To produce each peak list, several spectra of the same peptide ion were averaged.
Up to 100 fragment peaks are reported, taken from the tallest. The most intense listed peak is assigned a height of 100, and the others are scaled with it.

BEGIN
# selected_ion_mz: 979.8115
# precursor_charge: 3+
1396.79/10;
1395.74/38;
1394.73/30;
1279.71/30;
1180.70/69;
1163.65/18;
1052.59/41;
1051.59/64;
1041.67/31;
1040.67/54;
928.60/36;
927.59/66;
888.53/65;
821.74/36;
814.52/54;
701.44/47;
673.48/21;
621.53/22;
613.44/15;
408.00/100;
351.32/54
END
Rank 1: HAGAAHGVLLLNSNGMDVEYGGSYLTYK [0.90]
Modified residues: none
Molecular formula: C130H197N35O41S
Calculated monoisotopic mass: 2936.4127 Da
Explained intensity: 89%
Fragment matches: 408.00 b9++, 1180.70 y10+, 927.59 b10+, 888.53 y8+, 1051.59 y9+, 1040.67 b11+, 351.32 b8++, 814.52 b9+, 701.44 b8+, 1052.59 y9+ 13C, 928.60 b10+ 13C, 1041.67 b11+ 13C, 1394.73 y12+, 1279.71 y11+, 621.53 b13++, 673.48 a8+, 1163.65 y10-NH3+

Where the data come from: The sample was taken from Zea mays. Fragmentation = HCD. Fragment m/z values are accurate only to about 0.5.